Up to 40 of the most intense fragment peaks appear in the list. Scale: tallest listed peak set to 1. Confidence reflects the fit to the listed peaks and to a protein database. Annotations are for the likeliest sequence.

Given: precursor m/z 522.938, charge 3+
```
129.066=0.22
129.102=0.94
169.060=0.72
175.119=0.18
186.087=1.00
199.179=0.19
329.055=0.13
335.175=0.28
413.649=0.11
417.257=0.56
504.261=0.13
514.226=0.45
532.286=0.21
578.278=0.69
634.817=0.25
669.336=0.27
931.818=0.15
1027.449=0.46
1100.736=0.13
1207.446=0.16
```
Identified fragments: y1 175.119, y3 417.257, y4 532.286, y5 669.336, y5 2+ 335.175, y8 1027.449, y8 2+ 514.226, y9 2+ 578.278, y10 2+ 634.817, b2 186.087, b2-NH3 169.060
Leading candidate: GQILKDNEHDNKR
Confidence: 99%
Bond coverage: 8 of 12
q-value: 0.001
Protein match: LITAF-like zinc finger protein, putative (PF3D7_0412000, Q9U0H0)
Protein's organism: Plasmodium falciparum
Order taken from the database: G1-Q2, D6-E8, N11-K12

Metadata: Species of origin: Plasmodium falciparum 3D7. The protease used was trypsin. The instrument used was Q Exactive HF.